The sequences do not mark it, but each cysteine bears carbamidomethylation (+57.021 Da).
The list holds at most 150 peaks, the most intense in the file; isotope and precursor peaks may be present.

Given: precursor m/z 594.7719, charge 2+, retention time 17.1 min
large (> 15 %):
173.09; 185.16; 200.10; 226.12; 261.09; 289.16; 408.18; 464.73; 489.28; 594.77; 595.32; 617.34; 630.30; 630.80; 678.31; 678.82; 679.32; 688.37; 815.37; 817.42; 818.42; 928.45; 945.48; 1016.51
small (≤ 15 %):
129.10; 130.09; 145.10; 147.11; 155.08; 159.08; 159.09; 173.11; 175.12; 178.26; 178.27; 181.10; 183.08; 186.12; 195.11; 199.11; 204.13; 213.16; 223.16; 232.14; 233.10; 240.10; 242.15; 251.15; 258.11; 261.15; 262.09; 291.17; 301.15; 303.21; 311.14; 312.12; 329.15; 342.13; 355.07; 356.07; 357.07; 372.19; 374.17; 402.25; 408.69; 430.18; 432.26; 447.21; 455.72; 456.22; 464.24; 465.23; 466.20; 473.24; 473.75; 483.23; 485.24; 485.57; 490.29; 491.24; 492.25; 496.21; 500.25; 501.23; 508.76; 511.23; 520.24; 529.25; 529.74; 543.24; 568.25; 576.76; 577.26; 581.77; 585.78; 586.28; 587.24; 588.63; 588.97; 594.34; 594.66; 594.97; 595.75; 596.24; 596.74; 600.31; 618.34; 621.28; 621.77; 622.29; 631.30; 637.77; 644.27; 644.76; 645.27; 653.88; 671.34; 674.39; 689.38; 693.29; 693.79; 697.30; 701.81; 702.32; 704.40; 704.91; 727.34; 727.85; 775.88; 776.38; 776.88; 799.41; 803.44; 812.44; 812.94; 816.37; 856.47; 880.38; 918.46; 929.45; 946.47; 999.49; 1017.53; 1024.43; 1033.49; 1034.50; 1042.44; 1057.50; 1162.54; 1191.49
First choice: MELHGEGGSSGK (0.90)
Mods: none
Theoretical neutral mass: 1187.5241 Da
Bond coverage: 9 of 11
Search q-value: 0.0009
Specificity: one end was not made by the enzyme
Peak labels:
- 129.10: y1-H2O+
- 130.09: y1-NH3+
- 147.11: y1+
- 186.12: y2-H2O+
- 204.13: y2+
- 233.10: a2+
- 261.09: b2+
- 262.09: b2+ isotope
- 291.17: y3+
- 374.17: b3+
- 408.18: y9++
- 408.69: y9++ isotope
- 455.72: y10-H2O++
- 456.22: y10-NH3++
- 464.73: y10++
- 465.23: y10++ isotope
- 492.25: y6+
- 511.23: b4+
- 520.24: y11-H2O++
- 529.25: y11++
- 568.25: b5+
- 594.77: parent++
- 621.28: y7+
- 622.29: y7+ isotope
- 678.31: y8+
- 697.30: b6+
- 815.37: y9+
- 816.37: y9+ isotope
- 928.45: y10+
- 929.45: y10+ isotope
- 1024.43: b11-H2O+
- 1042.44: b11+
- 1057.50: y11+

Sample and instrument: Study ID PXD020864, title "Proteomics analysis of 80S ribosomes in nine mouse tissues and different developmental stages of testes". The sample analysed here came from Mus musculus. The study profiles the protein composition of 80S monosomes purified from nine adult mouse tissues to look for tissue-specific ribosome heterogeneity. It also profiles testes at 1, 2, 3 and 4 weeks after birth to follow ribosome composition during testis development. Sample conditions: material: brain; time: adult; extract: 80S ribosome (monosome) proteins. Cleaved with trypsin. Tandem mass spectra were obtained on Orbitrap Fusion Lumos by means of HCD fragmentation.